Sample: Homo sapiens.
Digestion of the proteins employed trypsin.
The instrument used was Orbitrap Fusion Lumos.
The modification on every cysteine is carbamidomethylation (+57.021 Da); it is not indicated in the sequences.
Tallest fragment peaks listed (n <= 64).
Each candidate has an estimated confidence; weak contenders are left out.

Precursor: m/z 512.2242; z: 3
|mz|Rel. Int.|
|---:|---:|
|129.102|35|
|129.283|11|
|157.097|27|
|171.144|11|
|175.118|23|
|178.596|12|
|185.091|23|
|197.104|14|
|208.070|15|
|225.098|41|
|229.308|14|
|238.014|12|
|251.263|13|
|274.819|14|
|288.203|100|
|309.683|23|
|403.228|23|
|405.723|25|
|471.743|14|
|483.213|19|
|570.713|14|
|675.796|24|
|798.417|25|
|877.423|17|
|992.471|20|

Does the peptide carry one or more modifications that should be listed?
The answer is no.

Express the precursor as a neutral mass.
1533.651 Da, found by subtracting 1.00728 from the m/z and multiplying the difference by 3.

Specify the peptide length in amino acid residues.
It has 14 residues.

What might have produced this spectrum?
SPDNEDSGDSKDIR
Estimated confidence: confident, 99%

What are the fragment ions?
- y2, 288.203
- a2, 157.097
- y12²⁺, 675.796
- b2, 185.091
- y5²⁺, 309.683
- y1, 175.118
- y3, 403.228
- y9, 992.471
- y13³⁺, 483.213
- y8, 877.423